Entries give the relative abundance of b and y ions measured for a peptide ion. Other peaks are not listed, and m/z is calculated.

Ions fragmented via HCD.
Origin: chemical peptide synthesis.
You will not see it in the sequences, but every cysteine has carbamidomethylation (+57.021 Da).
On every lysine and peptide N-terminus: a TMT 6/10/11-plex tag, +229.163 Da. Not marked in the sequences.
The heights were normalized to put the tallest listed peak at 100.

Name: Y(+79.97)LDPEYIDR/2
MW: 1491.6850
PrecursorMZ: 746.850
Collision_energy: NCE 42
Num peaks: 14
175.119 82 y1
290.146 9 y2
403.230 5 y3
473.200 32 b1
566.293 22 y4
586.284 12 b2
695.336 2 y5
701.311 85 b3
792.389 100 y6
798.364 3 b4
907.416 1 y7
927.406 16 b5
1090.470 2 b6
1318.581 1 b8

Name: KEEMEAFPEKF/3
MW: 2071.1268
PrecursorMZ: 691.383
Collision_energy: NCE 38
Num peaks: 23
166.086 1 y1
294.218 3 b1++
358.739 13 b2++
375.223 12 y4++
423.260 39 b3++
488.781 19 b4++
523.344 30 y2
553.302 100 b5++
587.428 6 b1
588.820 60 b6++
652.387 15 y3
662.355 17 b7++
716.471 4 b2
749.440 68 y4
775.402 2 b9++
845.513 6 b3
896.508 9 y5
967.545 5 y6
976.554 4 b4
1096.588 2 y7
1105.596 14 b5
1176.633 11 b6
1323.702 5 b7

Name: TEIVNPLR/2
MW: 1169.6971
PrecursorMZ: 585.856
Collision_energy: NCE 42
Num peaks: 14
175.119 100 y1
288.203 3 y2
331.218 19 b1
385.256 24 y3
460.260 77 b2
499.299 10 y4
573.345 96 b3
598.367 13 y5
672.413 64 b4
711.451 26 y6
786.456 87 b5
840.494 18 y7
883.509 6 b6
996.593 11 b7

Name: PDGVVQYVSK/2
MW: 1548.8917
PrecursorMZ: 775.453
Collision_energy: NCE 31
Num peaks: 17
376.276 24 y1
442.250 100 b2
463.308 36 y2
499.271 10 b3
562.376 16 y3
598.340 28 b4
697.408 26 b5
725.440 21 y4
825.467 19 b6
853.498 18 y5
952.567 17 y6
988.530 10 b7
1051.635 2 y7
1087.599 10 b8
1108.656 28 y8
1174.631 4 b9
1223.683 2 y9

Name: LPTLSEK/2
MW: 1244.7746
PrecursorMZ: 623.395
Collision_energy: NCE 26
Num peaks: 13
343.254 84 b1
376.276 9 y1
440.307 1 b2
452.271 9 y6++
505.318 3 y2
541.355 2 b3
592.350 9 y3
654.439 4 b4
705.434 4 y4
741.471 1 b5
806.482 3 y5
870.513 4 b6
903.535 100 y6

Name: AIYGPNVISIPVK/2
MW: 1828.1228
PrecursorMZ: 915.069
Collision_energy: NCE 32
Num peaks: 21
301.207 25 b1
376.276 25 y1
414.291 35 b2
475.344 2 y2
572.397 100 y3
577.355 26 b3
634.376 20 b4
685.481 9 y4
772.513 16 y5
845.472 11 b6
885.597 10 y6
944.540 15 b7
984.665 2 y7
1057.624 11 b8
1144.656 13 b9
1195.761 6 y9
1252.783 7 y10
1257.740 10 b10
1415.846 5 y11
1453.862 2 b12
1528.930 1 y12

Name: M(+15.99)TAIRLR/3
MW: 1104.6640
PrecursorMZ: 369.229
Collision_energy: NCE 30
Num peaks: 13
175.119 42 y1
222.656 2 y3++
279.198 3 y4++
288.203 21 y2
314.716 100 y5++
365.240 32 y6++
377.206 3 b1
409.741 4 b5++
478.253 10 b2
549.290 5 b3
557.388 2 y4
628.425 1 y5
729.473 2 y6

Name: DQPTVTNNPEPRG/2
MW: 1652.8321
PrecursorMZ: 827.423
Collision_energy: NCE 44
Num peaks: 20
232.140 4 y2
329.193 100 y3
345.197 92 b1
458.236 1 y4
473.256 41 b2
492.249 2 y9++
555.289 16 y5
570.308 6 b3
669.331 5 y6
671.356 19 b4
770.425 11 b5
783.374 4 y7
871.472 4 b6
884.422 6 y8
983.490 3 y9
985.515 4 b7
1084.538 3 y10
1099.558 5 b8
1181.591 10 y11
1309.650 9 y12

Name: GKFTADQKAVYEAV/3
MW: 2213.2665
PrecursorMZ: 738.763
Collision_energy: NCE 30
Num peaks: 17
118.086 8 y1
189.123 14 y2
318.166 3 y3
322.728 5 b2++
396.263 5 b3++
446.786 11 b4++
481.229 5 y4
482.305 11 b5++
539.818 100 b6++
603.848 8 b7++
782.477 14 b8++
817.995 16 b9++
867.529 27 b10++
949.061 11 b11++
1013.582 11 b12++
1078.630 5 b6
1136.651 14 y8